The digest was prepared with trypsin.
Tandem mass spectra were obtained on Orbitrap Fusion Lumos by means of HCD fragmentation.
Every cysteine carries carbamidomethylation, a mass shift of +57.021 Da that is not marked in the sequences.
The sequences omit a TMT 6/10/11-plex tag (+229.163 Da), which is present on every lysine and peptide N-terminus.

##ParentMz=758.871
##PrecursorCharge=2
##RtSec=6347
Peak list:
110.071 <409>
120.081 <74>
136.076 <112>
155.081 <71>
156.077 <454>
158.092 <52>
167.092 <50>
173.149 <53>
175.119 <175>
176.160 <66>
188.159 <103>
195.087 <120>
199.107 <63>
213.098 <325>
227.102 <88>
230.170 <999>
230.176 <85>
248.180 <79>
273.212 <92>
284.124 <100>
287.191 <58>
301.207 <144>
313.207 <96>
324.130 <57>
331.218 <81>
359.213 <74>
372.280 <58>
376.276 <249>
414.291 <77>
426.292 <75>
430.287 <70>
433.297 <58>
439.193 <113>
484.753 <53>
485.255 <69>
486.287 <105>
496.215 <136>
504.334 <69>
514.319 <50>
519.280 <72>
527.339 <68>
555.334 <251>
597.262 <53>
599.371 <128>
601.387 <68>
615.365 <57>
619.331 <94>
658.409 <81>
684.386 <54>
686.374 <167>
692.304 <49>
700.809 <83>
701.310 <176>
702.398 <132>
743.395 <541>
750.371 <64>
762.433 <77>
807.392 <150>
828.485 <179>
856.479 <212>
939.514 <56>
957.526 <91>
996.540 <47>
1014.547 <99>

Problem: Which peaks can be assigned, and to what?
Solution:
156.077  y1 +H
213.098  y2 +G
439.193  y4 +PE
496.215  y5 +G
597.262  y6 +T
619.331  b3 +M[Oxidation]LE
750.371  b4 +M
807.392  b5 +G
195.087  y2-18
324.130  y3-18
426.292  b2-64
555.334  b3-64
686.374  b4-64
743.395  b5-64
856.479  b6-64
957.526  b7-64
1014.547  b8-64
284.124  GPE internal
110.071  Imm-H
230.170  whole tag

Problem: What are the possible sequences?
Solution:
  M[Oxidation]LEMGITGPEGH 95%

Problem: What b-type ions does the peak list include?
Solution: b3, b4 and b5.

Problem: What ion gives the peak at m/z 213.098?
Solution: Ion: y2. m/z: 213.098. Corresponds to the last 2 residues (GH), charge 1+.